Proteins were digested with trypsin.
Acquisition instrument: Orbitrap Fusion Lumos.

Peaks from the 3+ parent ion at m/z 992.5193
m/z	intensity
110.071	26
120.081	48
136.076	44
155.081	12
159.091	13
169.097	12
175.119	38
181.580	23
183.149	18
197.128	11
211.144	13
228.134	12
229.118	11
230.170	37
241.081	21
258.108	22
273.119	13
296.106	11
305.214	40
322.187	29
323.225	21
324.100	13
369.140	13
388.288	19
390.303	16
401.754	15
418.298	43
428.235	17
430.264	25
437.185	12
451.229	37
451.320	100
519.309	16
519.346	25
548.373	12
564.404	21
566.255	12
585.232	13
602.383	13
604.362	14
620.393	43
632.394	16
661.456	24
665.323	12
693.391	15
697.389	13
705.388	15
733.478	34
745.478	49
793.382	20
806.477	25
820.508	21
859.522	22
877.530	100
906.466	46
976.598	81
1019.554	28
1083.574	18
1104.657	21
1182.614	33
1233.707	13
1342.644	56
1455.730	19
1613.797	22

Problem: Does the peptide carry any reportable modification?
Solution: Yes, it has a TMTpro tag on the N-terminus and carbamidomethylation on C14.

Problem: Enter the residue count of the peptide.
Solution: The peptide has 23 residues.

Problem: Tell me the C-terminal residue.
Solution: It is arginine (R).

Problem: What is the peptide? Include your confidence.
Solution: (+304.21)-LTTLSGVQEESALC(+57.02)YLLQVDEFR
Probability correct: 99%

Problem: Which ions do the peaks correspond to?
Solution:
- b6, 877.53
- b7, 976.60
- y10, 1342.64
- imm F, 120.08
- y7, 906.47
- imm Y, 136.08
- b3, 620.39
- b1, 418.30
- whole tag, 305.21
- y1, 175.12
- y3, 451.23
- b4, 733.48
- y9, 1182.61
- y2, 322.19
- y8, 1019.55
- b2, 519.35
- internal-QE, 258.11
- b6-H2O, 859.52
- y13, 1613.80
- b8, 1104.66
- b5, 820.51
- y6, 793.38
- y11, 1455.73
- a1, 390.30
- b3-H2O, 602.38
- internal-C(+57.02)Y, 324.10
- b9, 1233.71
- y5, 665.32
- internal-LC(+57.02)Y, 437.19
- internal-VQ, 228.13
- y4, 566.26
- internal-C(+57.02)Y-CO, 296.11

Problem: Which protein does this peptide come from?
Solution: Cleavage and polyadenylation specificity factor subunit 2 (Cpsf2, O35218), residues 7 to 29.

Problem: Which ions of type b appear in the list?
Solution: b1, b2, b3, b4, b5, b6, b7, b8 and b9.

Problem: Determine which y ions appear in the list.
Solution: y1, y2, y3, y4, y5, y6, y7, y8, y9, y10, y11 and y13.

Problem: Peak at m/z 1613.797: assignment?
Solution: The identity of the m/z 1613.797 peak is y13: the last 13 residues (SALCYLLQVDEFR), charge 1+.